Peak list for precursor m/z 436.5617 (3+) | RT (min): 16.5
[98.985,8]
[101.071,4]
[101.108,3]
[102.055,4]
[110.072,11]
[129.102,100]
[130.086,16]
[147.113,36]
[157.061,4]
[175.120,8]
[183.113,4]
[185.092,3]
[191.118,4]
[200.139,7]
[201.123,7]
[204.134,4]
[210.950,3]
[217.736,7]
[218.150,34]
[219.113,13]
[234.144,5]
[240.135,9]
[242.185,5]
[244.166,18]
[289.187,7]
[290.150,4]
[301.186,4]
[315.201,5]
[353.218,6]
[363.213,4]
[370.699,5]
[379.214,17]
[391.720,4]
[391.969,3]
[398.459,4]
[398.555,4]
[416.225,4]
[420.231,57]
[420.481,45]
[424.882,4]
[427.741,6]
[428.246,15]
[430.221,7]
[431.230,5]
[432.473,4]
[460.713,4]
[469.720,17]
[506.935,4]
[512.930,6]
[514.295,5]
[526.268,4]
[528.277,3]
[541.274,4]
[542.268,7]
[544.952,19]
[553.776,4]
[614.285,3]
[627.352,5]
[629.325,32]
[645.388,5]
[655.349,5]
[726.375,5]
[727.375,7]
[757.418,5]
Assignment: QKLPDGQHQEK
Match confidence: very likely
Formula: C55H90N18O19; Error: +0.2 ppm; Intensity explained: 32%; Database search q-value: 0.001; Protein: Myotubularin-related protein 13 (Sbf2, E9PXF8); Species: Mus musculus
Identified fragments: 101.071 (a1) | 101.108 (imm(K)) | 102.055 (imm(E)) | 110.072 (imm(H)) | 129.102 (y1-H2O) | 130.086 (y1-NH3) | 147.113 (y1) | 240.135 (b2-NH3) | 353.218 (b3-NH3) | 460.713 (y8-H2O++) | 469.720 (y8++) | 526.268 (y9++) | 541.274 (y4)

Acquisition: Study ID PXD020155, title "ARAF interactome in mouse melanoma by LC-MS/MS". The sample was prepared from Mus musculus. Sample conditions: strain: NRAS-mutated mouse melanoma cells; material: cultured melanoma cells; medium: HAM F-12 with 10% fetal bovine serum; extract: anti-ARAF immunoprecipitation, on-bead tryptic digest. Proteins were proteolysed with trypsin. MS2 spectra: HCD, acquired on Q Exactive HF-X.